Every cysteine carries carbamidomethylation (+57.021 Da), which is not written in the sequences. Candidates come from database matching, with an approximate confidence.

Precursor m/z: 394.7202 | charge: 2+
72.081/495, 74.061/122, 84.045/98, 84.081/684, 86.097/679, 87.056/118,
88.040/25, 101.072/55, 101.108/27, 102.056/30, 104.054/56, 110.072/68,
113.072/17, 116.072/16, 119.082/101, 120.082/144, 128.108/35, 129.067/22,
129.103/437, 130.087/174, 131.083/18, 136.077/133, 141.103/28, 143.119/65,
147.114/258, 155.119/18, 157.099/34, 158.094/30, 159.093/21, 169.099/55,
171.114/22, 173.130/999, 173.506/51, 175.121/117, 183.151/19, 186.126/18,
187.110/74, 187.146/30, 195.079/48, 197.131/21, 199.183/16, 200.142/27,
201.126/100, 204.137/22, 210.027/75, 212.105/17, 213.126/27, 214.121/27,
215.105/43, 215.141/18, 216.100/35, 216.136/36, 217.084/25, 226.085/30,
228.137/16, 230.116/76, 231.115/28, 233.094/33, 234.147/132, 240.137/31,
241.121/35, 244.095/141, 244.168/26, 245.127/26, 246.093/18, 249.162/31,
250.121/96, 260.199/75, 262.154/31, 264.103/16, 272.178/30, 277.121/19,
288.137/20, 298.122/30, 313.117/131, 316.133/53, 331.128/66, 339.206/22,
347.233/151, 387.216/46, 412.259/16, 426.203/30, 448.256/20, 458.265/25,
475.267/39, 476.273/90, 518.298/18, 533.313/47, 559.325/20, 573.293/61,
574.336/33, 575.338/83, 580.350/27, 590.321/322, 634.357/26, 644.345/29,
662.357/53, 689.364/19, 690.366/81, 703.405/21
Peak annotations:
175.121	y1
262.154	y2
475.267	y4
574.336	y5
689.364	y6
215.105	b2
158.094	y1-NH3
245.127	y2-NH3
187.110	a2
72.081	imm V
87.056	imm N
88.040	imm D
Possible peptides:
#1 VDVNVSR: very likely, 90%
Modifications: none
Formula: C32H57N11O12
Mass error: +8.9 ppm
Matched intensity: 13%
Backbone bonds with an ion: 5 of 6
Protein match: Glutamate--tRNA ligase, cytoplasmic (GUS1, P46655)
Order not shown by the fragments: N4-V5

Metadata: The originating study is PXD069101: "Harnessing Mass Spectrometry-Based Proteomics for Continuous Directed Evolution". The sample originates from Saccharomyces cerevisiae. Conditions of this sample: method: nano C18 LC, Orbitrap Fusion DDA, label-free. Enzyme used for proteolysis: trypsin. Peptide fragmentation: HCD.